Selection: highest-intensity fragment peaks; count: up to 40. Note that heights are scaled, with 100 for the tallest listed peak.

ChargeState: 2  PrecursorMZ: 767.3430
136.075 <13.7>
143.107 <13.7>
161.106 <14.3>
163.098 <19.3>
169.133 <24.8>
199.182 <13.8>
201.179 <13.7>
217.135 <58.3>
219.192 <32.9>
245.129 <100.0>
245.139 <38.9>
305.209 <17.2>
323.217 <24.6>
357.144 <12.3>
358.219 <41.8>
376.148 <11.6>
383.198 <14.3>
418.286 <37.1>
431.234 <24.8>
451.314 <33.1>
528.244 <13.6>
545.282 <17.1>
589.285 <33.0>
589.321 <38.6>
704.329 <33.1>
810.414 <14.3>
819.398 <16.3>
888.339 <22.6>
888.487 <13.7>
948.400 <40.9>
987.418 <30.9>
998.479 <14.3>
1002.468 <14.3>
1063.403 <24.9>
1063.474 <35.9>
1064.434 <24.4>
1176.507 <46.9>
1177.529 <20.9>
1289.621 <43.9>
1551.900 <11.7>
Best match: IMLIDEDDGTGAQR
Posterior probability: 99%
Other contenders: n/a
Calculated monoisotopic mass: 1532.7141 Da | Intensity explained: 46% | Cleavages seen: 8 of 13
Fragment annotation: 245.13: b(2), 217.14: a(2), 1176.51: y(11), 1289.62: y(12), 358.22: b(3), 948.40: y(9), 589.32: y(6), 704.33: y(7), 1063.40: y(10), 431.23: y(4), 1177.53: y(11) 13C, 1002.47: b(9)

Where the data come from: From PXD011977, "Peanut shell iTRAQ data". Species sampled: Arachis hypogaea. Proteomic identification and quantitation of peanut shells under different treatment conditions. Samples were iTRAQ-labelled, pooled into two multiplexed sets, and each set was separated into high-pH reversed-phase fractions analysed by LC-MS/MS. Proteolysis: trypsin. The instrument was TripleTOF 5600.